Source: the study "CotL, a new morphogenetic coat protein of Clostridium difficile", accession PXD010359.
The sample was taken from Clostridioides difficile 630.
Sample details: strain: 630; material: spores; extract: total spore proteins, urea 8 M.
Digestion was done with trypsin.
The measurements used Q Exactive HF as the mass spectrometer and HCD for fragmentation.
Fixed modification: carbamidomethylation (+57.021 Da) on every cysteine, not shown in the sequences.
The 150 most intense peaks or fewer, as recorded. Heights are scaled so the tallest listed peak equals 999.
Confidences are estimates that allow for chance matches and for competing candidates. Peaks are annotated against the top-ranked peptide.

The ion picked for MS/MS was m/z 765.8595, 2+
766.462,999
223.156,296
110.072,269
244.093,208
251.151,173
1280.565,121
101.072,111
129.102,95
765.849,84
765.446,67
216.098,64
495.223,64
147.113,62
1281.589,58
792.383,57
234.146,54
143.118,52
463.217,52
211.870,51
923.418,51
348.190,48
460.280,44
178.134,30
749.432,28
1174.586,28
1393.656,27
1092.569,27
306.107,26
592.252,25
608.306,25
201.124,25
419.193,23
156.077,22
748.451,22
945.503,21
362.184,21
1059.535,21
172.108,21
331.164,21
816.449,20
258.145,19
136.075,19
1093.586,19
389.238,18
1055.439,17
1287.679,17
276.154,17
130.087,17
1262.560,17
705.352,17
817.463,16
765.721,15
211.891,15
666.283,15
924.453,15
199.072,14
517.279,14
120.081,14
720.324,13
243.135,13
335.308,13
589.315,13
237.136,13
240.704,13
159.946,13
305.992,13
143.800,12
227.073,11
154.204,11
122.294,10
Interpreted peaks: 110.072 (H immonium) | 129.102 (y_1-H2O) | 130.087 (y_1-NH3) | 147.113 (y_1) | 201.124 (int(SL)) | 223.156 (a_2) | 234.146 (y_2) | 243.135 (int(IE)) | 251.151 (b_2) | 331.164 (y_3-NH3) | 348.190 (y_3) | 362.184 (b_3-H2O) | 463.217 (y_4) | 495.223 (b_4) | 592.252 (y_5) | 608.306 (b_5) | 705.352 (y_6) | 792.383 (y_7) | 923.418 (y_8) | 1262.560 (y_11-H2O) | 1280.565 (y_11) | 1393.656 (y_12)
Putative peptide: HIEDIMSLEDNSK
Est. probability: 99%
Chemical formula: C63H103N17O25S
Monoisotopic mass: 1529.7032 Da
Bond coverage: 11 of 12
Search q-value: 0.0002
Source protein: tRNA(Ile)-lysidine synthase (tilS, Q181G3)
Protein's organism: Clostridioides difficile
Neutral mass: 1529.704 Da